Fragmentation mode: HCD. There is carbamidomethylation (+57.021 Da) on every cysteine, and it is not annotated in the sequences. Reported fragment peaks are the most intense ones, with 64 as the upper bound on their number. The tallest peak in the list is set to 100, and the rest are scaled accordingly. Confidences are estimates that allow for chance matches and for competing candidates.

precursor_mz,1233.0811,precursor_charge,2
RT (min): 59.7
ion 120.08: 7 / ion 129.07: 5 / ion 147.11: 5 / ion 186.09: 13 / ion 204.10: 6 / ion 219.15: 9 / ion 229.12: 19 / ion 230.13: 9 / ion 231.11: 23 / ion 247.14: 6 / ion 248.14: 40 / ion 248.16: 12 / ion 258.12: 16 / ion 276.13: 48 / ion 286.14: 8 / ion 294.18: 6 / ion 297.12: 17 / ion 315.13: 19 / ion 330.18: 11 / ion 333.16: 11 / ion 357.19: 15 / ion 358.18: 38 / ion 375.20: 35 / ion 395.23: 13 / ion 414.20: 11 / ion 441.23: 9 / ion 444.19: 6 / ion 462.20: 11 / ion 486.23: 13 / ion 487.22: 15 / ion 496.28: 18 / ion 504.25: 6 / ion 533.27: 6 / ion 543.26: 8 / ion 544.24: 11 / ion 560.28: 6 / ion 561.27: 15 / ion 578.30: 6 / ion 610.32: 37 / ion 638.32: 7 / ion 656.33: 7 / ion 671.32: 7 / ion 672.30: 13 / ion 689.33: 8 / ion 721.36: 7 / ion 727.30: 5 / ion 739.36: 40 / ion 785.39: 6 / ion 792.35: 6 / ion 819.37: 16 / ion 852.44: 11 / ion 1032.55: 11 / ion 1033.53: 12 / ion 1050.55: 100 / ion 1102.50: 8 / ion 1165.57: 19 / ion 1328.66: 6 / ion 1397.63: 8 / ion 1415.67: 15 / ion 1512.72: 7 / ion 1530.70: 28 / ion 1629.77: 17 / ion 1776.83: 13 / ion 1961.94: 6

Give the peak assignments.
y1 +K = 147.11, y2 +T = 248.16, y3 +F = 395.23, y4 +T = 496.28, y5 +N = 610.32, y6 +E = 739.36, y7 +I = 852.44, y9 +PT = 1050.55, y10 +D = 1165.57, y12 +SY = 1415.67, y13 +D = 1530.70, y14 +V = 1629.77, y15 +F = 1776.83, b2 +QF = 276.13, b3 +V = 375.20, b4 +E = 504.25, b5 +G = 561.27, b6 +Q = 689.33, y6-H2O = 721.36, b2-H2O = 258.12, b3-H2O = 357.19, b3-NH3 = 358.18, b4-H2O = 486.23, b4-NH3 = 487.22, b5-H2O = 543.26, b5-NH3 = 544.24, b6-H2O = 671.32, b6-NH3 = 672.30, b7-NH3 = 819.37, a2 = 248.14, a5 = 533.27, internal GQ = 186.09, internal FV-CO = 219.15, internal VE = 229.12, internal FV = 247.14, internal VEG = 286.14, internal EGQ-H2O = 297.12, internal EGQ = 315.13, internal GQF = 333.16, internal VEGQ = 414.20, internal PTIE = 441.23, internal EGQF = 462.20, internal PTIENT = 656.33, immonium F = 120.08

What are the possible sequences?
QFVEGQFVDSYDPTIENTFTK (prob. 99%)

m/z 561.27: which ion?
Peak at m/z 561.27, assigned b5: the first 5 residues (QFVEG), charge 1+.

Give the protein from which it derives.
GTP-binding protein Rheb (RHEB, Q15382), residues 25 to 45.

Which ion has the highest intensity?
The identity of the m/z 1050.55 peak is y9: the last 9 residues (PTIENTFTK), charge 1+.